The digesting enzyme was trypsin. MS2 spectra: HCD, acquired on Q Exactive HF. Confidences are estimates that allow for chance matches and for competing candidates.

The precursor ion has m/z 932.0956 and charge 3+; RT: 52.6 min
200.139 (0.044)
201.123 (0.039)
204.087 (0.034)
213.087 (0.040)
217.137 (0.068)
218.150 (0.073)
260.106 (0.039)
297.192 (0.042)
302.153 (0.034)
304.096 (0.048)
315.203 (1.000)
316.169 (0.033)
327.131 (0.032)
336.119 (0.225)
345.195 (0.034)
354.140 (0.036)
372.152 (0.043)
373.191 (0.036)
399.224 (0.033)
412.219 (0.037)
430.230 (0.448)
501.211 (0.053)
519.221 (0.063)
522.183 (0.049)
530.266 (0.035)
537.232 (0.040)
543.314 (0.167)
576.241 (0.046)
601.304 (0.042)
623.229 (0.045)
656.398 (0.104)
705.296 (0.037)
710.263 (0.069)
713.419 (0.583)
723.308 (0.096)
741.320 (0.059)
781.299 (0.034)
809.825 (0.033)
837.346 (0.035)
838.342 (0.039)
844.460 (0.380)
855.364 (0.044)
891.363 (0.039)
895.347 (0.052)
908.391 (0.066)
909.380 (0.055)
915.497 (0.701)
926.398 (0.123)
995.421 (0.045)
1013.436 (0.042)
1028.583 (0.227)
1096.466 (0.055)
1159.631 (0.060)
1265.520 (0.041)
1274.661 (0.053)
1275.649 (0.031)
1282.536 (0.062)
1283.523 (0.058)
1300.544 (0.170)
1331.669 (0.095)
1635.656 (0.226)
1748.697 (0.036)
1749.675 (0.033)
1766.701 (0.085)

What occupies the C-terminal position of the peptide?
K = lysine.

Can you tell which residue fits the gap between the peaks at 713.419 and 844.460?
Spacing 131.041 -> methionine (M), residue mass 131.040.

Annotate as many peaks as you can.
[(218.150, "y2"), (315.203, "y3"), (430.230, "y4"), (543.314, "y5"), (656.398, "y6"), (713.419, "y7"), (844.460, "y8"), (915.497, "y9"), (1028.583, "y10"), (1159.631, "y11"), (1331.669, "y13"), (537.232, "b6"), (741.320, "b8"), (855.364, "b9"), (926.398, "b10"), (1013.436, "b11"), (1300.544, "b14"), (1635.656, "b17"), (1766.701, "b18"), (200.139, "y2-H2O"), (201.123, "y2-NH3"), (297.192, "y3-H2O"), (412.219, "y4-H2O"), (372.152, "b5-H2O"), (519.221, "b6-H2O"), (576.241, "b7-H2O"), (723.308, "b8-H2O"), (837.346, "b9-H2O"), (838.342, "b9-NH3"), (908.391, "b10-H2O"), (909.380, "b10-NH3"), (995.421, "b11-H2O"), (1096.466, "b12-H2O"), (1282.536, "b14-H2O"), (1283.523, "b14-NH3"), (1748.697, "b18-H2O"), (1749.675, "b18-NH3"), (213.087, "internal-DP"), (260.106, "internal-AMG"), (302.153, "internal-MGI"), (304.096, "internal-GDM"), (316.169, "internal-MIA"), (336.119, "internal-YGD"), (373.191, "internal-IAMG"), (399.224, "internal-GILD")]

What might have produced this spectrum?
SGTGSFGFNASTGEYGDMIAMGILDPAK 99%

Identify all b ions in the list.
b6, b8, b9, b10, b11, b14, b17 and b18.

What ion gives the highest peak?
The m/z 315.203 peak is y3, meaning the last 3 residues (PAK), charge 1+.

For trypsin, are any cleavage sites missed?
No missed sites.